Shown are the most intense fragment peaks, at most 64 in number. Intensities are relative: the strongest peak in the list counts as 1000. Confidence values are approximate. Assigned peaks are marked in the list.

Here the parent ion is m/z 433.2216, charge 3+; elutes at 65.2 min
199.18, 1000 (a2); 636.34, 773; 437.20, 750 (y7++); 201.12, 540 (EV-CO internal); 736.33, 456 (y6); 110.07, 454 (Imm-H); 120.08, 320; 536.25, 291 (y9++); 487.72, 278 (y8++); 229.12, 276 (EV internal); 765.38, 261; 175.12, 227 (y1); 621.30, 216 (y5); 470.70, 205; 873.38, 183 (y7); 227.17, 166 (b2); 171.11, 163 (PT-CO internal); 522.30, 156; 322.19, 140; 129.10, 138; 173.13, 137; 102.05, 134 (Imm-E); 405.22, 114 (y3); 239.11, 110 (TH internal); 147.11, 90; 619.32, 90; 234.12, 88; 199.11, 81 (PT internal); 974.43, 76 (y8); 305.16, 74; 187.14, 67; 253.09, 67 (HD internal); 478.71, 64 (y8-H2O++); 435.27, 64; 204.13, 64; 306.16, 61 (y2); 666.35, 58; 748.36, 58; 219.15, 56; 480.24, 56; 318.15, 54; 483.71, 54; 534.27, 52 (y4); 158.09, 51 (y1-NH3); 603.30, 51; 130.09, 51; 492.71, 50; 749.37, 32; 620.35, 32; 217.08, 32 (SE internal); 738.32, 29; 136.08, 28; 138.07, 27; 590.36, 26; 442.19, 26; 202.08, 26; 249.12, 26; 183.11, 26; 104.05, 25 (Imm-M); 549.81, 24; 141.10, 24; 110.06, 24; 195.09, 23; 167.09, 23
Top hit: LIPTHDSEVMR
Probability correct: 99%
Runners-up: nothing close
Modified residues: none | Elemental formula: C55H92N16O18S | Calculated monoisotopic mass: 1296.6496 Da | Precursor mass error: -5.1 ppm | Protein match: Microtubule-associated protein 1B (MAP1B, P46821) | Protein's organism: Homo sapiens | Order not fixed by the main ion series: none

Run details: The sample was obtained from Homo sapiens. Sample details: strain: K562; treatment: none (nuclear proteome); extract: nuclear extract, FASP digest; method: label-free, UPS2 spike-in. Frag. method: HCD.